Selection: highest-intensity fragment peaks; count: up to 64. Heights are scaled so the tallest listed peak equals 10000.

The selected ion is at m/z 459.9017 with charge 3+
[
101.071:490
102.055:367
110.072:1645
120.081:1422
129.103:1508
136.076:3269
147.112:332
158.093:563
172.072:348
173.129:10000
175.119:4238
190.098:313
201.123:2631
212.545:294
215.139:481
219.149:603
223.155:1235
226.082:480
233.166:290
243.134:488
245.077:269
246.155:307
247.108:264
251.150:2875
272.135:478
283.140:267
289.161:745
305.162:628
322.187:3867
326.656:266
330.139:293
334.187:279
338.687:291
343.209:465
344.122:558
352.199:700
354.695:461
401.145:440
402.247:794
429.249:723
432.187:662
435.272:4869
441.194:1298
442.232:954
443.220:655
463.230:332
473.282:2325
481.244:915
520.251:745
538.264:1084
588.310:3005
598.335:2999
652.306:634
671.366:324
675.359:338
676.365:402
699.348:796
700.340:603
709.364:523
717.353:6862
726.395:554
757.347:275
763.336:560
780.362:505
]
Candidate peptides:
- HLTEGNQYLFR: 0.99
Mods: none
Elemental formula: C62H92N18O18
Theoretical neutral mass: 1376.6837 Da
Precursor mass error: -0.3 ppm
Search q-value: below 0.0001
Measured neutral mass: 1376.683 Da
Order not fixed by the main ion series: H1-L2
Fragment annotation: y3 435.27, y1 175.12, y2 322.19, imm(Y) 136.08, y4 598.34, b2 251.15, imm(H) 110.07, imm(F) 120.08, a2 223.16, b5 538.26, b4 481.24, b5-H2O 520.25, b3 352.20, b6 652.31, y2-NH3 305.16, y1-NH3 158.09, b7-NH3 763.34, y5 726.40, y5-NH3 709.36, b7 780.36, imm(Q) 101.07, int LT 215.14, imm(E) 102.06, int GN 172.07, b4-H2O 463.23, b3-H2O 334.19, b6++ 326.66

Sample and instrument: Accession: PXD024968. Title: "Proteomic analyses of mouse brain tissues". The sample was prepared from Mus musculus. Protease for the digest: trypsin. Setup: Q Exactive HF, HCD.